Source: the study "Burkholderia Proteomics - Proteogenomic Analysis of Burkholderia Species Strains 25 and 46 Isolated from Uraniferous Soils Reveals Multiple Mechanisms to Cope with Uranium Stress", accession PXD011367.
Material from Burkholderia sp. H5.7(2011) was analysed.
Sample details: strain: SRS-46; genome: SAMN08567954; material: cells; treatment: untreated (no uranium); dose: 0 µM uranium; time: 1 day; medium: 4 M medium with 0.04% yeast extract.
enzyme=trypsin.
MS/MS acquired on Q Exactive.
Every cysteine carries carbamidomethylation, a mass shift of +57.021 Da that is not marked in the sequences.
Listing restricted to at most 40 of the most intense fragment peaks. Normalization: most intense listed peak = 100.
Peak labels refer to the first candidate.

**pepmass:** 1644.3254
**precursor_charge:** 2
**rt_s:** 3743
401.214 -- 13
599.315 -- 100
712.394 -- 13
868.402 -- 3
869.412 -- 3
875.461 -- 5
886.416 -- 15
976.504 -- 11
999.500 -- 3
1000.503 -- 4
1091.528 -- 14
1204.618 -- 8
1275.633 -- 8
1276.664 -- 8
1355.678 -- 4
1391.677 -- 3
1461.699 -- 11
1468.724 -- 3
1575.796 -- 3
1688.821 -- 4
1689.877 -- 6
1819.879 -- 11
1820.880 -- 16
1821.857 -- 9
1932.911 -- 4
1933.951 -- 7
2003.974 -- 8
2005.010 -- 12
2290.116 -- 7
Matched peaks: 401.214: y3 +PER; 712.394: y6 +IPT; 875.461: y7 +Y; 976.504: y8 +T; 1091.528: y9 +D; 1204.618: y10 +L; 1275.633: y11 +A; 1461.699: y13 +AD; 1688.821: y15 +NL; 1819.879: y16 +M; 2003.974: y18 +AI; 599.315: b6; 886.416: b9 +TGE; 999.500: b10 +L; 1355.678: b14; 1468.724: b15 +I; 868.402: b9-H2O; 869.412: b9-H2O 13C; 1000.503: b10 13C; 1820.880: y16 13C
Ranking:
- LALEGDTGELGEVAIMNLADALDTYIPTPER	99%
Modified residues: none | Molecular formula: C143H231N35O51S | Calculated mass: 3286.6279 Da | Precursor mass error: +2.5 ppm | Share of listed intensity explained: 81% | Backbone bonds with an ion: 15 of 30